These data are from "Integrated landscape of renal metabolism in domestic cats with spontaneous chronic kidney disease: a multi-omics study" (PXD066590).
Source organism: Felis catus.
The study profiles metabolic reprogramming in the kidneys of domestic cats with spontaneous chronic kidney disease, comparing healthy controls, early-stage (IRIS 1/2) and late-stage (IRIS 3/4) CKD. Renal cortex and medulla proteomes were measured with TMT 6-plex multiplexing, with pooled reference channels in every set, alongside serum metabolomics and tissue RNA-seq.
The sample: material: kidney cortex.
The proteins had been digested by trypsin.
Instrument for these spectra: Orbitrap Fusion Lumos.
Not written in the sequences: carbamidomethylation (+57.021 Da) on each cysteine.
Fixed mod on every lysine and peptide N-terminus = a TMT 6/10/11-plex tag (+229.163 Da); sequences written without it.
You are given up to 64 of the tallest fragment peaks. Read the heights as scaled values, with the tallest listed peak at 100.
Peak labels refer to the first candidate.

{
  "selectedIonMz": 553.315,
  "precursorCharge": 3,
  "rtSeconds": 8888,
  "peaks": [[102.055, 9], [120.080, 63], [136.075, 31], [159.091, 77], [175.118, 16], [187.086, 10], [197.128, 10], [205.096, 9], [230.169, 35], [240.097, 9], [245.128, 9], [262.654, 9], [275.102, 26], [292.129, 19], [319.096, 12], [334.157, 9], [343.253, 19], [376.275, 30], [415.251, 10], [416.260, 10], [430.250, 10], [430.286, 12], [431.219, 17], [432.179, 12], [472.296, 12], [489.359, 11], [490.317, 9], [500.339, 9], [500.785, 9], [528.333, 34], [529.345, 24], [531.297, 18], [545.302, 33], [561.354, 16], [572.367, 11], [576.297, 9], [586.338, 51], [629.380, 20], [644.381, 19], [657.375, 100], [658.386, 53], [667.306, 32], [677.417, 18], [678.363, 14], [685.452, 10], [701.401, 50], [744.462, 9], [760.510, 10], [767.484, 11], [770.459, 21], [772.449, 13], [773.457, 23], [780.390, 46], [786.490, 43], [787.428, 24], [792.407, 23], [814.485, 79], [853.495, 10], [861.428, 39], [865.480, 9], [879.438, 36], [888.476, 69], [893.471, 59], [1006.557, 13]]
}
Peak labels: 175.118 = y1 +R, 416.260 = y3 +QL, 545.302 = y4 +E, 658.386 = y5 +L, 787.428 = y6 +E, 888.476 = y7 +T, 343.253 = b1 +L, 472.296 = b2 +E, 586.338 = b3 +N, 657.375 = b4 +A, 770.459 = b5 +L, 853.495 = b6-18, 629.380 = a4, 102.055 = Imm-E, 230.169 = tag ion
Candidate peptides:
1. LENALTELEQLR 99%
Mods: only the fixed ones
Chemical formula: C69[13C]4H125N18[15N]O24
Backbone bonds with an ion: 10 of 11
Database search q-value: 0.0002
Protein match: Nucleoprotein TPR (TPR, A0ABI7WAT2)
Location: 719-730
Protein's organism: Felis catus
Neutral mass: 1656.923 Da